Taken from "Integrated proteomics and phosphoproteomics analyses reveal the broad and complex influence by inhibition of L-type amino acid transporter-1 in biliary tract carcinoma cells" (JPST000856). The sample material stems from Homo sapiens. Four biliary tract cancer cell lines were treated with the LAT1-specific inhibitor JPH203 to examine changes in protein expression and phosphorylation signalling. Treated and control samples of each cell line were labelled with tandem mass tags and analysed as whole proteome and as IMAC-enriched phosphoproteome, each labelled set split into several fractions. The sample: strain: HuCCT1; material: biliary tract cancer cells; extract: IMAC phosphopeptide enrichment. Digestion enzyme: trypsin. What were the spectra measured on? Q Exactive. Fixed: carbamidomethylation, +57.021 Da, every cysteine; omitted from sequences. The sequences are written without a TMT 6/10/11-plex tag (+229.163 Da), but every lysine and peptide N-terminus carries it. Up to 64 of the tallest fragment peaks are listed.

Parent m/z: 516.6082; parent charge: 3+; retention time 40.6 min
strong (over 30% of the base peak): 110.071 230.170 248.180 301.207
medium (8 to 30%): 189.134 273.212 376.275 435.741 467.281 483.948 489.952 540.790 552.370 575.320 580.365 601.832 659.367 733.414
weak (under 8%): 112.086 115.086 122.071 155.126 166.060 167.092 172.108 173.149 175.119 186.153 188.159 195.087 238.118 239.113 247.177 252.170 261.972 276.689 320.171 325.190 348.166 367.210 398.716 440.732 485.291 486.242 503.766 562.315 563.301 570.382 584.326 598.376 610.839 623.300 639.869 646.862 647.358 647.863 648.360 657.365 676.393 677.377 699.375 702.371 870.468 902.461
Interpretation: APT[Phospho]VHEMPK (85%)
Mods: phosphorylation on T3; Chemical formula: C60[13C]8H113N14[15N]2O20PS; Precursor mass error: +2.8 ppm; Backbone bonds with an ion: 4 of 8; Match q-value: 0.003; Neutral mass: 1546.803 Da; Residues the ladder does not order: P2-V4, E6-P8
Matched peaks: y1 at 376.275 | y4 at 733.414 | y4^2 at 367.210 | y5 at 870.468 | y5^2 at 435.741 | b1 at 301.207 | y8-H3PO4^2 at 575.320 | b4-H3PO4 at 580.365 | a1 at 273.212 | prec-H3PO4^3 at 483.948 | imm H at 110.071 | intact tag at 230.170